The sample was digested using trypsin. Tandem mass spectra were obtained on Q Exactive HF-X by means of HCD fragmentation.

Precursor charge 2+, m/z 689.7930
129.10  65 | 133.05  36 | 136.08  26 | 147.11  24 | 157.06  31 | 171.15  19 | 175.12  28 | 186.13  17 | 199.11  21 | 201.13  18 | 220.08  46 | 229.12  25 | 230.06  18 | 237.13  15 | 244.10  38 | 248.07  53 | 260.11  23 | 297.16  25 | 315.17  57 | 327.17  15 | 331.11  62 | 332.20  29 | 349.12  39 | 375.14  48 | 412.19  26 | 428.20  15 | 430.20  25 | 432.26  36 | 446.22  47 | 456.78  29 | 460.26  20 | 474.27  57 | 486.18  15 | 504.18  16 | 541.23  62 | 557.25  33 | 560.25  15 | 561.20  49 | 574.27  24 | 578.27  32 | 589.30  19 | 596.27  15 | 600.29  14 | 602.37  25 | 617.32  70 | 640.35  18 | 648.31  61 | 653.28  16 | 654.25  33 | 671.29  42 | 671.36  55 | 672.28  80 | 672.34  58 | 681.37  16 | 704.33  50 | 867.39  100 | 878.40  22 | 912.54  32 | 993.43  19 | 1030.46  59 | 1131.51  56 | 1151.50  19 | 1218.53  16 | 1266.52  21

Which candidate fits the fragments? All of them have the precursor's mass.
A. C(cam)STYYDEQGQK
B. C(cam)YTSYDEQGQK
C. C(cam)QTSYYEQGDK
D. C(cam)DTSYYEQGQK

A. Number of matched b and y ions: 11 for A, 7 for B, 2 for C and 5 for D.

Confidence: very high, 99%
Marked peaks: {"867.39": "y7+", "129.10": "y1-H2O+", "331.11": "b3-H2O+", "1030.46": "y8+", "315.17": "y3-NH3+", "1131.51": "y9+", "248.07": "b2+", "704.33": "y6+", "220.08": "a2+", "349.12": "b3+", "133.05": "a1+", "557.25": "y9-H2O++", "332.20": "y3+", "136.08": "imm Y", "147.11": "y1+", "460.26": "y4+", "589.30": "y5+", "230.06": "b2-H2O+", "1218.53": "y10+"}